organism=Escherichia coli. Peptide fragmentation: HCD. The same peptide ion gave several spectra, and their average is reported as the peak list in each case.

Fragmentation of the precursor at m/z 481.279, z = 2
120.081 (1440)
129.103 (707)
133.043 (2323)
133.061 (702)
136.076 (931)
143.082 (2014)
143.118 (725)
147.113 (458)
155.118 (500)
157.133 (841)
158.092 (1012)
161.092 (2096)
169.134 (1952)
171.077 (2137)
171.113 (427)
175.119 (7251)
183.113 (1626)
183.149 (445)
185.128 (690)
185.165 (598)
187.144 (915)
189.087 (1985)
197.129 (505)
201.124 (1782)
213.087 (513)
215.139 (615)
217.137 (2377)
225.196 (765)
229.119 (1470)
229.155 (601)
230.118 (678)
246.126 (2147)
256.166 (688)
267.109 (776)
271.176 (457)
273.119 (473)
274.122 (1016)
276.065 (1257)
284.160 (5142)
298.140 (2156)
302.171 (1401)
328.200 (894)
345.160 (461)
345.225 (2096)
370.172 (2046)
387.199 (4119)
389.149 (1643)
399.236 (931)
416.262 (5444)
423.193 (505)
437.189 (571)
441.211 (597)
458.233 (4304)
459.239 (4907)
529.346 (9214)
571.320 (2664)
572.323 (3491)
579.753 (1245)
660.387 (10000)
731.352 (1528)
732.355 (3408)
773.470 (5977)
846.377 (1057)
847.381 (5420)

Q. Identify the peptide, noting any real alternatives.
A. STLMLAGIR, probability 99%

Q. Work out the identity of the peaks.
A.
mz,ion
175.119,y1
345.225,y3
416.262,y4
529.346,y5
660.387,y6
773.470,y7
189.087,b2
302.171,b3
158.092,y1-NH3
271.176,y2-NH3
328.200,y3-NH3
399.236,y4-NH3
171.077,b2-H2O
284.160,b3-H2O
161.092,a2
143.118,internal GI-CO
157.133,internal LA-CO
171.113,internal GI
185.128,internal LA
187.144,internal TL-CO
197.129,internal TL-H2O
215.139,internal TL

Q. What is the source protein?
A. Glucose-1-phosphate thymidylyltransferase 1 (rfbA, P37744), residues 42 to 50.

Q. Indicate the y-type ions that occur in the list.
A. y1, y3, y4, y5, y6 and y7.

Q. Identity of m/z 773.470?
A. What appears at m/z 773.470 is y7, namely the last 7 residues (LMLAGIR), charge 1+.

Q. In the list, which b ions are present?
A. b2 and b3.